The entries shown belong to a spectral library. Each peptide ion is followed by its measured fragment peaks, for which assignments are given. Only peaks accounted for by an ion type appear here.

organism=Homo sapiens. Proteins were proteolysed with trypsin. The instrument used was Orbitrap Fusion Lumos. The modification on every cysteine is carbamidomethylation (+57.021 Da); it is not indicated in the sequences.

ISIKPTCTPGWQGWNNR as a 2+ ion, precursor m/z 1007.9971
(175.118,11) = y1,(183.112,5) = b2-H2O,(201.122,8) = b2,(296.194,10) = b3-H2O,(442.231,13) = b8-H2O++
(646.311,10) = y5,(787.354,7) = y13++,(851.401,13) = y14++,(1114.528,33) = y9,(1215.577,8) = y10
(1476.631,9) = y12,(1573.708,100) = y13
Confidence: firm

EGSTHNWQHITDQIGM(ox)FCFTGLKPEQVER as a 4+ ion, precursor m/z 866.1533
(159.092,4) = imm. W,(175.118,17) = y1,(512.215,6) = b5,(530.223,15) = b9-H2O++,(539.225,34) = b9++
(586.765,11) = b10-H2O++,(595.772,8) = b10++,(608.239,7) = b6-H2O,(646.288,9) = b11++,(694.804,11) = b12-H2O++
(703.807,14) = b12++,(732.367,6) = y12++,(757.380,100) = y6,(758.832,15) = b13-H2O++,(767.835,11) = b13++
(768.336,19) = b13++ M+1,(805.896,8) = y13++,(806.400,11) = y13++ M+1,(841.404,7) = y21+++,(852.893,9) = b15++
(861.899,25) = p-NH3++++,(862.146,20) = p-NH3++++ M+1,(885.470,22) = y7,(907.929,17) = y15++,(908.429,24) = y15++ M+1
(922.378,16) = b8-H2O,(926.403,6) = b16++,(940.387,25) = b8,(964.479,7) = y16++,(1020.483,9) = b26+++
(1055.578,27) = y9,(1077.442,11) = b9,(1104.538,17) = y19-CH4SO++,(1136.533,21) = y19++,(1156.617,18) = y10
(1157.620,18) = y10 M+1,(1303.683,13) = y11,(1610.815,7) = y13
Confidence: firm